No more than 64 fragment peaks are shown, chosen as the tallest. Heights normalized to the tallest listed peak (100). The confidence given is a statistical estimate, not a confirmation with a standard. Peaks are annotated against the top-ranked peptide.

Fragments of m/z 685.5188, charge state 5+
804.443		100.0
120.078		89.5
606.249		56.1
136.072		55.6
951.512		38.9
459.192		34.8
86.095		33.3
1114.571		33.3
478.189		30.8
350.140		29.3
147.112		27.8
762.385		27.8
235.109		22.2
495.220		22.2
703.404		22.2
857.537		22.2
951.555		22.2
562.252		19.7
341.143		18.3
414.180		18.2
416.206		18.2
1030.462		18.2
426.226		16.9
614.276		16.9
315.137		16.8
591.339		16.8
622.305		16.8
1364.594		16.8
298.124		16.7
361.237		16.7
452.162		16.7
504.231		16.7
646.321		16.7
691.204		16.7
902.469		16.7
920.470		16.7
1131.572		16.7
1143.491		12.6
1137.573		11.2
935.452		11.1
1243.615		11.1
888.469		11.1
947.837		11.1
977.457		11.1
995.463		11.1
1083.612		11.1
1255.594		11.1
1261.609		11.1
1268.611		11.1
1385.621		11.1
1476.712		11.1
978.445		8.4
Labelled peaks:
- 804.443: y7
- 606.249: b6
- 951.512: y8
- 86.095: immonium L/I
- 1114.571: y9
- 478.189: b5
- 147.112: y1
- 235.109: b2
- 703.404: y6
- 341.143: internal EPN
- 414.180: internal GQPM
- 622.305: y10++
- 1243.615: y10
Best match: FSDAGQPMSFVLEFHFEPNEYFTNEVLTK (prob. 0.90)
Formula: C159H223N35O48S | Calculated monoisotopic mass: 3422.5805 Da | Precursor error: -6.7 ppm | Bond coverage: 9 of 28 | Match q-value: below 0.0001 | Protein: Nucleosome assembly protein 1-like 1 (NAP1L1, P55209) | Location: 203-231 | Protein's organism: Homo sapiens | Observed mass: 3422.558 Da | Order not fixed by the main ion series: F1-S2, D3-G5, P7-N19, N24-T28

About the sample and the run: This sample is of Homo sapiens origin. Protease: trypsin. The instrument was TripleTOF 5600.